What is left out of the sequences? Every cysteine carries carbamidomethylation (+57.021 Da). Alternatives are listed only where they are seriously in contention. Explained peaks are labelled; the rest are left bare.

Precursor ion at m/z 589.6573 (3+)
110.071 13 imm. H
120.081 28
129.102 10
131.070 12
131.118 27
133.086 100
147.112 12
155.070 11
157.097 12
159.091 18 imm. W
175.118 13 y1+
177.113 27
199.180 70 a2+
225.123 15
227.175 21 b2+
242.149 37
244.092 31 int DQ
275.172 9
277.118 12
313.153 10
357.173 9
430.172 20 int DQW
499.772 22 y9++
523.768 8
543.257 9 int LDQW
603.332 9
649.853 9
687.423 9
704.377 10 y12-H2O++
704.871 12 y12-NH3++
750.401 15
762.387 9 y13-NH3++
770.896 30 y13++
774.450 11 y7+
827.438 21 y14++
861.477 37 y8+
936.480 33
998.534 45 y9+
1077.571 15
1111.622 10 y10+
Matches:
* ILDQWIHSATQSLVR (0.99)
Molecular formula: C79H127N23O23
Precursor error: +1.4 ppm
Matched intensity: 48%

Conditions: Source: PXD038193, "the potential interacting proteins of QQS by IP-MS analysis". The specimen is from Arabidopsis thaliana. Conditions of this sample: material: anthers; time: flower stage 12-15; genotype: wild type; extract: anti-FLAG immunoprecipitation. The proteins underwent trypsin digestion. Tandem mass spectra were obtained on LTQ by means of HCD fragmentation.